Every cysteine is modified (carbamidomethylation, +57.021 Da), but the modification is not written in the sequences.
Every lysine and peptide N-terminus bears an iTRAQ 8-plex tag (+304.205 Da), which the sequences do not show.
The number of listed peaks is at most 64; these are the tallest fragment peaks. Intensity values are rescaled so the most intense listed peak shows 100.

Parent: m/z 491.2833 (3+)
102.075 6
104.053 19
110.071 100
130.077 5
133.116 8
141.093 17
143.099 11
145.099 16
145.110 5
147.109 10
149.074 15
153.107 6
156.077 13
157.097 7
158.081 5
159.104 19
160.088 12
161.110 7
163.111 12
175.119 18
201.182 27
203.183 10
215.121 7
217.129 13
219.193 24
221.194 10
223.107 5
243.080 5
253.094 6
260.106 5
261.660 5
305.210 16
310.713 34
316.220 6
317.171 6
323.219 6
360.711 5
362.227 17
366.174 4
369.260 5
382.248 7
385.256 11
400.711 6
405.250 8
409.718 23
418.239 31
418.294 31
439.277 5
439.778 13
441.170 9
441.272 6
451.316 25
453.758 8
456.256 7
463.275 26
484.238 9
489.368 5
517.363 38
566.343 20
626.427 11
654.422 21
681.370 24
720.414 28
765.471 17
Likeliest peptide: LVHHN[Deamidated]DK
Certainty: 99%
PTMs: deamidation on N5
Elemental formula: C51[13C]14H106N18[15N]2O18
Theoretical neutral mass: 1470.8404 Da
Backbone bonds with an ion: 6 of 6
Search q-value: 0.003
Observed mass: 1470.828 Da
Stretches of unproven order: none
What each peak is:
- y(1) +K, 451.316
- y(2) +D, 566.343
- y(3) +N[Deamidated], 681.370
- y(4)++ +H, 409.718
- b(1) +L, 418.294
- b(2) +V, 517.363
- b(3) +H, 654.422
- b(5)++ +HN[Deamidated], 453.758
- y(4)-H2O++, 400.711
- a(2), 489.368
- a(3), 626.427
- imm H, 110.071
- intact tag, 305.210

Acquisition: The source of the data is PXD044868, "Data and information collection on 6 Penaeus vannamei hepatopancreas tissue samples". The specimen is from Penaeus vannamei. Sample details: material: hepatopancreas; treatment: white spot syndrome virus infection; time: 12 h post infection. Proteolysis was carried out with trypsin. Source instrument: Q Exactive HF.